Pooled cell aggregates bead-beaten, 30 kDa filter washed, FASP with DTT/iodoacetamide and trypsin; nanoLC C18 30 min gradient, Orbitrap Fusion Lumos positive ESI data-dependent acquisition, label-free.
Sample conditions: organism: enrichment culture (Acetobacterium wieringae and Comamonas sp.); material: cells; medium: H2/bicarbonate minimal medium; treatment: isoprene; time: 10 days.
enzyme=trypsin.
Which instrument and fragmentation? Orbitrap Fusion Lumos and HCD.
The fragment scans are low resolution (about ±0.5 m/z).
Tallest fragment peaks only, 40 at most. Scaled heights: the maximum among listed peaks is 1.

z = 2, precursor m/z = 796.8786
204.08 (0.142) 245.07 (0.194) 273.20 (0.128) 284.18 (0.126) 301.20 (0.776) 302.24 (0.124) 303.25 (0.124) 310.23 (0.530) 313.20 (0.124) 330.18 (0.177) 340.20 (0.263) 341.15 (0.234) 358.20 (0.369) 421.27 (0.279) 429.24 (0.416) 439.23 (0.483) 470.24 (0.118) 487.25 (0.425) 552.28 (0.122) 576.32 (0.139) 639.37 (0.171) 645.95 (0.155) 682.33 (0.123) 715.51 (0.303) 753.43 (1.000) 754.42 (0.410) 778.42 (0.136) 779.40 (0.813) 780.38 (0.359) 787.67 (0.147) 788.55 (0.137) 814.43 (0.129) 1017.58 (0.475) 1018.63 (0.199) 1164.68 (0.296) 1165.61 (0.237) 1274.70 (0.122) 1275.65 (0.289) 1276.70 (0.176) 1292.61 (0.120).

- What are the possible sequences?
  YHQFPTHSYEVGK, probability 99%

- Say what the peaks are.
  b2 301.20 | y9 1017.58 | b3 429.24 | y12²⁺ 715.51 | y10 1164.68 | y11-NH3 1275.65 | y10 iso1 1165.61 | y9 iso1 1018.63 | y11-NH3 iso1 1276.70 | b10²⁺ 645.95 | y2 204.08 | b4 576.32 | a2 273.20 | y3 303.25 | y6 682.33 | y11-H2O 1274.70 | y11 1292.61

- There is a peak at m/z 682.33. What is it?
  m/z 682.33 is due to y6, that is, the last 6 residues (SYEVGK), charge 1+.

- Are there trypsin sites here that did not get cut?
  None.

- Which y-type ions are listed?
  y2, y3, y6, y9, y10, y11 and y12.